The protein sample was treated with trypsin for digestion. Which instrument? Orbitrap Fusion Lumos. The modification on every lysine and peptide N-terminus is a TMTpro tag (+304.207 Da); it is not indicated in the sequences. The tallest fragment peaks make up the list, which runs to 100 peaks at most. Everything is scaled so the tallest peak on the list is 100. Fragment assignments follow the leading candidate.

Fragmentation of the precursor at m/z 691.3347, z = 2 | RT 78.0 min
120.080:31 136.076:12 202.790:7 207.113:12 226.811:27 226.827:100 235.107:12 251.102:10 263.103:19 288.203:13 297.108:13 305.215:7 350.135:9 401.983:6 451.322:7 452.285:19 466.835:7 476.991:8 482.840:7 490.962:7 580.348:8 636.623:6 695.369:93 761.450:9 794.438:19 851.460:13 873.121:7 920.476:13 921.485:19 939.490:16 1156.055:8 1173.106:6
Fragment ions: 297.108 [y2+], 452.285 [b1+], 580.348 [b2+], 695.369 [b3+], 794.438 [b4+], 851.460 [b5+], 920.476 [b6-H2O+], 207.113 [int. SF-CO], 235.107 [int. SF], 263.103 [int. FD], 350.135 [int. SFD], 120.080 [immonium F], 136.076 [immonium Y], 305.215 [intact tag]
ID: FQDVGSFDY (99%)
Backbone bonds with an ion: 6 of 8; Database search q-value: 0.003; Observed mass: 1380.655 Da